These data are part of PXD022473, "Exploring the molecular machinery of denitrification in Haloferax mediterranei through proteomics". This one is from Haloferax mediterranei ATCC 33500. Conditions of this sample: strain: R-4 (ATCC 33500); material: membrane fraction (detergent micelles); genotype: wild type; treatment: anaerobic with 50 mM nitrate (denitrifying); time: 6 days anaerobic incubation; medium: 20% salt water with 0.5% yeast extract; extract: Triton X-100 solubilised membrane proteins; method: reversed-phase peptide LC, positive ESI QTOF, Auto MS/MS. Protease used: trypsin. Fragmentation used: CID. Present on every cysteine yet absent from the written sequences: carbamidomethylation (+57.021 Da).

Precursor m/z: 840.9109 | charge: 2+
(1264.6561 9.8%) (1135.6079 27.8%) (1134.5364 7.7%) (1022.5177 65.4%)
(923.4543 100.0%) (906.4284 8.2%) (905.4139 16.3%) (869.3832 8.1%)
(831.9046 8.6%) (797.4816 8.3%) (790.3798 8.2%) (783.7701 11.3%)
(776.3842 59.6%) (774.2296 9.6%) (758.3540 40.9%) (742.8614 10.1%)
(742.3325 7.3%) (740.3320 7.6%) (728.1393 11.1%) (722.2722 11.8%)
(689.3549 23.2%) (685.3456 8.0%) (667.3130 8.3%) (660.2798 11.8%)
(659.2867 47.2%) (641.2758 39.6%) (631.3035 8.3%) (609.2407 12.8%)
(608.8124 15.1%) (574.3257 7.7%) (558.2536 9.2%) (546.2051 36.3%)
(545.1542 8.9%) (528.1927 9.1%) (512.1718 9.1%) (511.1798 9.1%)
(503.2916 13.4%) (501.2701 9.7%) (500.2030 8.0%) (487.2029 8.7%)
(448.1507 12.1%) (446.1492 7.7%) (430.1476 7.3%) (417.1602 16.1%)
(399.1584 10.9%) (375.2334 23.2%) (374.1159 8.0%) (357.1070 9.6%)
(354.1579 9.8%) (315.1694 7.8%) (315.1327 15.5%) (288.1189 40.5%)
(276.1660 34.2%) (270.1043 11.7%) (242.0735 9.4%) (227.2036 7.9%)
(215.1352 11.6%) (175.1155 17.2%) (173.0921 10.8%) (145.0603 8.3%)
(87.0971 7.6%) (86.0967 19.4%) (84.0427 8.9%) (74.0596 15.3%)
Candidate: TADEELVFSDAQVTR (prob. 0.99)
Modified residues: none
Calculated monoisotopic mass: 1679.8002 Da
Taxon: Haloferax mediterranei
Precursor neutral mass: 1679.807 Da
Order taken from the database: none
Peaks accounted for:
(1264.6561 9.8%)(y11) (1135.6079 27.8%)(y10) (1134.5364 7.7%)(?) (1022.5177 65.4%)(y9)
(923.4543 100.0%)(y8) (906.4284 8.2%)(y8-NH3) (905.4139 16.3%)(b8) (869.3832 8.1%)(?)
(831.9046 8.6%)(prec-H2O++) (797.4816 8.3%)(?) (790.3798 8.2%)(y14++) (783.7701 11.3%)(?)
(776.3842 59.6%)(y7) (774.2296 9.6%)(?) (758.3540 40.9%)(b7) (742.8614 10.1%)(?)
(742.3325 7.3%)(?) (740.3320 7.6%)(?) (728.1393 11.1%)(?) (722.2722 11.8%)(?)
(689.3549 23.2%)(y6) (685.3456 8.0%)(?) (667.3130 8.3%)(?) (660.2798 11.8%)(?)
(659.2867 47.2%)(b6) (641.2758 39.6%)(b6-H2O) (631.3035 8.3%)(?) (609.2407 12.8%)(?)
(608.8124 15.1%)(?) (574.3257 7.7%)(y5) (558.2536 9.2%)(?) (546.2051 36.3%)(b5)
(545.1542 8.9%)(?) (528.1927 9.1%)(b5-H2O) (512.1718 9.1%)(?) (511.1798 9.1%)(?)
(503.2916 13.4%)(y4) (501.2701 9.7%)(?) (500.2030 8.0%)(?) (487.2029 8.7%)(internal DEEL)
(448.1507 12.1%)(?) (446.1492 7.7%)(?) (430.1476 7.3%)(?) (417.1602 16.1%)(b4)
(399.1584 10.9%)(?) (375.2334 23.2%)(y3) (374.1159 8.0%)(internal DEE) (357.1070 9.6%)(?)
(354.1579 9.8%)(?) (315.1694 7.8%)(?) (315.1327 15.5%)(?) (288.1189 40.5%)(b3)
(276.1660 34.2%)(y2) (270.1043 11.7%)(b3-H2O) (242.0735 9.4%)(?) (227.2036 7.9%)(?)
(215.1352 11.6%)(?) (175.1155 17.2%)(y1) (173.0921 10.8%)(b2) (145.0603 8.3%)(?)
(87.0971 7.6%)(?) (86.0967 19.4%)(imm(L/I)) (84.0427 8.9%)(imm(E-H2O)) (74.0596 15.3%)(a1)